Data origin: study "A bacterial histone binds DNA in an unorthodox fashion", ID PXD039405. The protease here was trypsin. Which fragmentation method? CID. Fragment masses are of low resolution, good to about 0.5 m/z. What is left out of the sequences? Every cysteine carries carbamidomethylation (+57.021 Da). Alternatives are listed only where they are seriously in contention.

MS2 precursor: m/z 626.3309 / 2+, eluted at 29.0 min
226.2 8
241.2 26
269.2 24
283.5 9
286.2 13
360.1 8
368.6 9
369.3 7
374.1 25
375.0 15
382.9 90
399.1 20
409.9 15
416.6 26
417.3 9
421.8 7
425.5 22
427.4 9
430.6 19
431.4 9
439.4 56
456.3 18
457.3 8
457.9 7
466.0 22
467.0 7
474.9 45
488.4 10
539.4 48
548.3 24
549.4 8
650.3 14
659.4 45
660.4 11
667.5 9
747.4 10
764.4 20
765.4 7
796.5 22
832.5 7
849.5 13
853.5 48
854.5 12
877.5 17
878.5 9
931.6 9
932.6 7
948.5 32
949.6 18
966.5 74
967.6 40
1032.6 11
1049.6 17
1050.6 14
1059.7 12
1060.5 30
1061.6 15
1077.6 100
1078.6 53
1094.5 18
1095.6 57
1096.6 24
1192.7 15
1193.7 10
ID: REIGHGNLAER
Reliability: 99%
Formula: C51H86N20O17 | Calculated mass: 1250.6480 Da | Error: -0.6 ppm | Bond coverage: 10 of 10 | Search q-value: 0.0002 | Precursor neutral mass: 1250.647 Da | Order not fixed by the main ion series: none
Explained peaks: 1077.6: b10, 382.9: b7 2+, 966.5: y9, 1095.6: y10, 439.4: b8 2+ or b4-NH3, 1078.6: b10 isotope, 539.4: b10 2+ or y10-H2O 2+, 853.5: y8, 659.4: y6, 474.9: b9 2+ or y9-H2O 2+, 967.6: y9 isotope, 948.5: b9, 1060.5: b10-NH3, 1096.6: y10 isotope, 269.2: b2-NH3, 548.3: y10 2+, 796.5: y7, 764.4: b7, 456.3: b4, 877.5: b8, 1049.6: a10, 1061.6: b10-NH3 isotope, 650.3: b6, 849.5: a8, 286.2: b2, 854.5: y8 isotope, 1059.7: b10-H2O, 660.4: y6 isotope, 488.4: y4, 747.4: b7-NH3, 427.4: y8 2+, 878.5: b8 isotope, 931.6: b9-NH3, 765.4: b7 isotope